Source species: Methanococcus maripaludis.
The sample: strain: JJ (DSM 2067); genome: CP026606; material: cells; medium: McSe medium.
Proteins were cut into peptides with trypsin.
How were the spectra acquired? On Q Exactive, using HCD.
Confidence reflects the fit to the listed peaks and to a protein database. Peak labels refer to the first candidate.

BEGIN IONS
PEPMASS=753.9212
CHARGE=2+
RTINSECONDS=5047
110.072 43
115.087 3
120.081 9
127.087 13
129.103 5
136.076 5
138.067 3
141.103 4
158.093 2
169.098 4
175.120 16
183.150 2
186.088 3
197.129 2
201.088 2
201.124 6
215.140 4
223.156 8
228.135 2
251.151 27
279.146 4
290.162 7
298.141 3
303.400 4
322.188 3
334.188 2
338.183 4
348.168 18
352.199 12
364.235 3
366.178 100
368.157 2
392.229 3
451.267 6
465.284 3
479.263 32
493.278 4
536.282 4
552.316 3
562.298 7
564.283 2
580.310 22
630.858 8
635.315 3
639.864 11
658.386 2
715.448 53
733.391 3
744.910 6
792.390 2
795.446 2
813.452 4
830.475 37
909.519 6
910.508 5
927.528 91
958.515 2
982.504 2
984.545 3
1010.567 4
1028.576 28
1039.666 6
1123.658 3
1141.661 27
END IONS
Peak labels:
y1 175.120
y7 715.448
y8 830.475
y9 927.528
y10 1028.576
y11 1141.661
y12++ 639.864
b3 366.178
b4 479.263
b5 580.310
b7 792.390
y1-NH3 158.093
y8-NH3 813.452
y9-H2O 909.519
y9-NH3 910.508
y10-H2O 1010.567
y11-H2O 1123.658
y12-H2O++ 630.858
b3-H2O 348.168
b5-H2O 562.298
a2 201.124
a3 338.183
a4 451.267
a5 552.316
precursor-H2O++ 744.910
int LT-H2O 197.129
int LT 215.140
int IH-CO 223.156
int IH 251.151
int HLT-H2O 334.188
int HLT 352.199
int IHL 364.235
int IHLT 465.284
H immonium 110.072
Peptide call: DIHLTPDGILSGLR
ID confidence: near certain, 99%
Next best: -
Mods: none | Chemical formula: C66H111N19O21 | Monoisotopic mass: 1505.8202 Da | Error: +5.1 ppm | Explained intensity: 84% | Cleavages seen: 7 of 13 | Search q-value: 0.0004 | From protein: Phosphoglucosamine mutase (glmM, Q6LYB4) | Residues: 323-336 | Species: Methanococcus maripaludis | Observed mass: 1505.828 Da